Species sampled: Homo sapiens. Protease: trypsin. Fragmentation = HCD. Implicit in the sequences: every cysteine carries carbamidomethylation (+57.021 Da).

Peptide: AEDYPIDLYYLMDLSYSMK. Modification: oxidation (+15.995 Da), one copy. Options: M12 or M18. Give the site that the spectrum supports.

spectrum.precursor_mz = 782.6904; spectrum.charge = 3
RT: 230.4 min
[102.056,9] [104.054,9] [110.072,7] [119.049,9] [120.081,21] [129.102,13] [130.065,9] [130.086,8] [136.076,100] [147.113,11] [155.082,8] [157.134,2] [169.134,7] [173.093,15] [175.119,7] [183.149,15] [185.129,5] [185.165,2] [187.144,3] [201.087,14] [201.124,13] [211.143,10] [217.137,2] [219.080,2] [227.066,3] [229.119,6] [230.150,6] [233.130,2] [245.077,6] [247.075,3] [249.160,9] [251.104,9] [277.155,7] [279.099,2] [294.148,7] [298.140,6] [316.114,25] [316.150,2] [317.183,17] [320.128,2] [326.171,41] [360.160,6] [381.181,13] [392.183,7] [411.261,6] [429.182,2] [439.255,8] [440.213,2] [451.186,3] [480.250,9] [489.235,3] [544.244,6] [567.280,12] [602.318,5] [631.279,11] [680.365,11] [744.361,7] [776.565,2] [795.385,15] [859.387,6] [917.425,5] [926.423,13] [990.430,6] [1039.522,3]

The modified site is M18, giving AEDYPIDLYYLMDLSYSM[Oxidation]K. The evidence from y2 at 294.148, y3 at 381.181 and y5 at 631.279 fits M18 and not M12.

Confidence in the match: 99%
Identified fragments:
- 136.076: immonium Y
- 326.171: int PID
- 316.114: b3
- 317.183: y3-CH4SO
- 173.093: a2
- 795.385: y7-CH4SO
- 201.087: b2
- 381.181: y3
- 129.102: y1-H2O
- 567.280: y5-CH4SO
- 631.279: y5
- 680.365: y6-CH4SO
- 147.113: y1
- 104.054: immonium M
- 102.056: immonium E
- 439.255: int PIDL
- 130.086: y1-NH3
- 294.148: y2
- 392.183: int DLY
- 744.361: y6
- 990.430: y8
- 360.160: int LMD
- 544.244: y4
- 859.387: y7
- 298.140: int DLS-H2O
- 230.150: y2-CH4SO
- 602.318: int PIDLY
- 917.425: b8
- 489.235: int DYPI
- 316.150: int DLS